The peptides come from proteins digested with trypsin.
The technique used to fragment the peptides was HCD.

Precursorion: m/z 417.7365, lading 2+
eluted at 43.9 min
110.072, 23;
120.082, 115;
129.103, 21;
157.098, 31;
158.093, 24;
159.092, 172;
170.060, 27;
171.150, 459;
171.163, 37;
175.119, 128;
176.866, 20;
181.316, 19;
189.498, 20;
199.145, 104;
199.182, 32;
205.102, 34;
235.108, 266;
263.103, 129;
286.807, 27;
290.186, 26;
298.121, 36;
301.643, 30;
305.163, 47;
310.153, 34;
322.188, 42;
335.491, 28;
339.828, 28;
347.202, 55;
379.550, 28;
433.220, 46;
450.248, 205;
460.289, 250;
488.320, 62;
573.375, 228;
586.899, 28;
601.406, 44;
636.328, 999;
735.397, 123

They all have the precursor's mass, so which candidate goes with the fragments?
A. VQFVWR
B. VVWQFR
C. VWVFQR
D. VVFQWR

B, i.e. VVWQFR. Series b and y, matched ions: 2 for A, 6 for B, 3 for C and 4 for D.

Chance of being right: 99%
Peak annotations: 120.082 F immonium, 158.093 y1-NH3, 159.092 W immonium, 171.150 a2, 175.119 y1, 199.145 b2, 305.163 y2-NH3, 310.153 y4-NH3²⁺, 322.188 y2, 433.220 y3-NH3, 450.248 y3, 636.328 y4, 735.397 y5